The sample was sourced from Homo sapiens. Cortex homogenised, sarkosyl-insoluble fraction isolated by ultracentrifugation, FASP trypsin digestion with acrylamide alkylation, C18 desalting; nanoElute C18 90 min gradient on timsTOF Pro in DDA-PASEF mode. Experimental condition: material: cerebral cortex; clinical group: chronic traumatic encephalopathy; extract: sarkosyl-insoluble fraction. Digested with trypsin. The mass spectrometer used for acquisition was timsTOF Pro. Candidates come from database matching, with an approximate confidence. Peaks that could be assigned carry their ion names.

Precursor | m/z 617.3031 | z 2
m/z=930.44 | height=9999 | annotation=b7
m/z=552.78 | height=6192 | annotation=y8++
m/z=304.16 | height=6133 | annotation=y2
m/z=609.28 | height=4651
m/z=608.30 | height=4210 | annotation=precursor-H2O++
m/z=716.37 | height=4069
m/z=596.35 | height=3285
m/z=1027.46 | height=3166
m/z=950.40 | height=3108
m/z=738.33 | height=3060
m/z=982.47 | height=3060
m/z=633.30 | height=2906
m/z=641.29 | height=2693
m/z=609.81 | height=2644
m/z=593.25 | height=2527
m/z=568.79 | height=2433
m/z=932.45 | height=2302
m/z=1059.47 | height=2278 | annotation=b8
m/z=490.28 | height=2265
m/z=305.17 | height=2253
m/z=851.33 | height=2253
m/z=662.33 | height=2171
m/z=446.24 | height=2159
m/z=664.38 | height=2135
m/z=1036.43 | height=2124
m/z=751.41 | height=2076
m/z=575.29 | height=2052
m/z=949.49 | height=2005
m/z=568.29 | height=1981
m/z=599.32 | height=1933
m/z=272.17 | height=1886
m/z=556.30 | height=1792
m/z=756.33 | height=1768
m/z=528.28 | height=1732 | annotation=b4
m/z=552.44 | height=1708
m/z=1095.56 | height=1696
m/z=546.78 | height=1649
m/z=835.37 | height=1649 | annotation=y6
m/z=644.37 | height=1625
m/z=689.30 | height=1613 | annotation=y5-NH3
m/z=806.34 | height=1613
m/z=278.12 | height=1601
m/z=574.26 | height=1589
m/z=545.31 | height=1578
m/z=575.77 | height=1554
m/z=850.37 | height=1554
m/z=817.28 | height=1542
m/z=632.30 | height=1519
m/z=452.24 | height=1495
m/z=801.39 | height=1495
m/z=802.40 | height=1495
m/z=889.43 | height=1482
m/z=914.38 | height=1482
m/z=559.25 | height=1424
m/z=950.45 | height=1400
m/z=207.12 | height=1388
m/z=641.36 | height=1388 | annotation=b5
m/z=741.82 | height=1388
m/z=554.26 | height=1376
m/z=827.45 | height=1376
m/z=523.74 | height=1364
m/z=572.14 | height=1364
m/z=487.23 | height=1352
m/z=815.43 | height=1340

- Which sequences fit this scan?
  ERLELC(pam)DER
ID confidence: 95%

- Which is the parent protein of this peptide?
  Cytochrome b-c1 complex subunit 6, mitochondrial (UQCRH, P07919), residues 48 to 56.